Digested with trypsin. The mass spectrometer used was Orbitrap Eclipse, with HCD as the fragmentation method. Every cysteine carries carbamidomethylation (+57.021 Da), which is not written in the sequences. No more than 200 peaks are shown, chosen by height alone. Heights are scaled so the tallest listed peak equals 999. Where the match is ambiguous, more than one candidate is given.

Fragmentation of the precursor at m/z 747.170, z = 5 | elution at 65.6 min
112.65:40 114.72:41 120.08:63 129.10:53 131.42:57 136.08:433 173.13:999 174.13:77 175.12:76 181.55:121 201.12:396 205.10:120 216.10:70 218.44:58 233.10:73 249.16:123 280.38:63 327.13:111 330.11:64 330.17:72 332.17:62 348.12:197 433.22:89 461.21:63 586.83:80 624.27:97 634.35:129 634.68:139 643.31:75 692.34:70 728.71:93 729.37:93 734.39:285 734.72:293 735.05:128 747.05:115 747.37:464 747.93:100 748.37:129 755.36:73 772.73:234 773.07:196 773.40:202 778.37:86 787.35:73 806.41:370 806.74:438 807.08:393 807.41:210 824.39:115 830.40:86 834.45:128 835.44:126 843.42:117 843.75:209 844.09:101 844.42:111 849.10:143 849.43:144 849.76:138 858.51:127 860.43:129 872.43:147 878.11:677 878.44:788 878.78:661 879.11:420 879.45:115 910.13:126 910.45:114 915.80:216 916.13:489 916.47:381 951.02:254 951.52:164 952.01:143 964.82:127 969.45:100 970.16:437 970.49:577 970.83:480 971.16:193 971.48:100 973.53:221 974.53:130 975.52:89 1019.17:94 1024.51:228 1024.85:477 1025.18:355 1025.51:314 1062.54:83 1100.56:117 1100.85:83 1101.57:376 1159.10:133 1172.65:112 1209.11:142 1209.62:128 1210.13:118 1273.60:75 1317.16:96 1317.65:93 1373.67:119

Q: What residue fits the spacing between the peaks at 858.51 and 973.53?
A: The observed gap, 115.02, agrees with the residue mass of aspartate (D), 115.03.

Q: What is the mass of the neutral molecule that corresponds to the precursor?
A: It is 3730.814 Da, since (m/z − 1.00728) × 5 gives that value.

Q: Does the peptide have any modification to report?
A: No, nothing to report.

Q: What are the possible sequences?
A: SIMTDLYYLSQTDGAGDWREKEAKDLTELVQR
Assignment confidence: almost certain

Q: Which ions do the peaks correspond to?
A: y(1) = 175.12, y(7) = 858.51, y(8) = 973.53, y(10) = 1172.65, y(10)^2+ = 586.83, y(15)^2+ = 951.02, y(15)^3+ = 634.35, y(19)^3+ = 734.39, y(20)^3+ = 772.73, y(21)^2+ = 1209.11, y(21)^3+ = 806.41, y(22)^3+ = 849.10, y(23)^3+ = 878.11, y(24)^3+ = 915.80, y(25)^3+ = 970.16, y(26)^3+ = 1024.51, y(28)^3+ = 1100.56, b(2) = 201.12, b(3) = 332.17, b(4) = 433.22, b(7) = 824.39, b(6)-18 = 643.31, b(8)-18 = 969.45, a(2) = 173.13, internal MT-28 = 205.10, internal SQ = 216.10, internal MT = 233.10, internal YY = 327.13, internal MTD-18 = 330.11, internal TDL = 330.17, internal MTD = 348.12, imm. Y = 136.08, a(2) isotope = 174.13, y(15)^3+ isotope = 634.68, y(19)^3+ isotope = 734.72, y(19)^3+ 2nd isotope = 735.05, y(20)^3+ isotope = 773.07, y(20)^3+ 2nd isotope = 773.40, y(21)^3+ isotope = 806.74, y(21)^3+ 2nd isotope = 807.08, y(21)^3+ 3rd isotope = 807.41, y(23)^3+ isotope = 878.44, y(23)^3+ 2nd isotope = 878.78, y(23)^3+ 3rd isotope = 879.11, y(24)^3+ isotope = 916.13, y(24)^3+ 2nd isotope = 916.47, y(15)^2+ isotope = 951.52, y(25)^3+ isotope = 970.49, y(25)^3+ 2nd isotope = 970.83, y(25)^3+ 3rd isotope = 971.16, y(8) isotope = 974.53, y(8) 2nd isotope = 975.52, y(26)^3+ isotope = 1024.85, y(26)^3+ 2nd isotope = 1025.18, y(26)^3+ 3rd isotope = 1025.51, y(21)^2+ isotope = 1209.62, y(21)^2+ 2nd isotope = 1210.13

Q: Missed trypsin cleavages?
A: The sequence shows 3: after R19, K21 and K24.

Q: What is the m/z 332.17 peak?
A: At m/z 332.17: b(3), corresponding to the first 3 residues (SIM), charge 1+.